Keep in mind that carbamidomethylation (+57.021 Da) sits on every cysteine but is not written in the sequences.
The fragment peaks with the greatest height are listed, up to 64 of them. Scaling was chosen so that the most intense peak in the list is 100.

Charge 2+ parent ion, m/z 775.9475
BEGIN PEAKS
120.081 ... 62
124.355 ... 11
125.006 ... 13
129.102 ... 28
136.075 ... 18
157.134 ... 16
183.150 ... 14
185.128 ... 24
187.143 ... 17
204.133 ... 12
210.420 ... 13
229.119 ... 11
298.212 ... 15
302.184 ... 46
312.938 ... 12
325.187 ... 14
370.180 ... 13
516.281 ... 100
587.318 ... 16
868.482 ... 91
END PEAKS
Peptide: ALIASAGVPIAAPSANK
Conf.: 0.90
Also possible: -
Modifications: none
Molecular formula: C69H119N19O21
Theoretical neutral mass: 1549.8828 Da
Error: -1.5 ppm
Matched intensity: 56%
Bonds covered: 5 of 16
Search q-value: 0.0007
Precursor neutral mass: 1549.880 Da
Labelled peaks: 516.28 = y5 | 587.32 = y6 | 868.48 = y9 | 185.13 = b2 | 298.21 = b3 | 129.10 = y1-H2O | 157.13 = a2 | 325.19 = internal-AGVP

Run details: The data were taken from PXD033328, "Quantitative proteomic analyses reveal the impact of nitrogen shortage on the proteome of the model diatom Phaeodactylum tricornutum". The origin of the sample is Phaeodactylum tricornutum. Conditions of this sample: strain: Pt1 CCMP2561; material: cells; time: 7 days. Protease used: trypsin. Spectra from Q Exactive HF, fragmentation method HCD.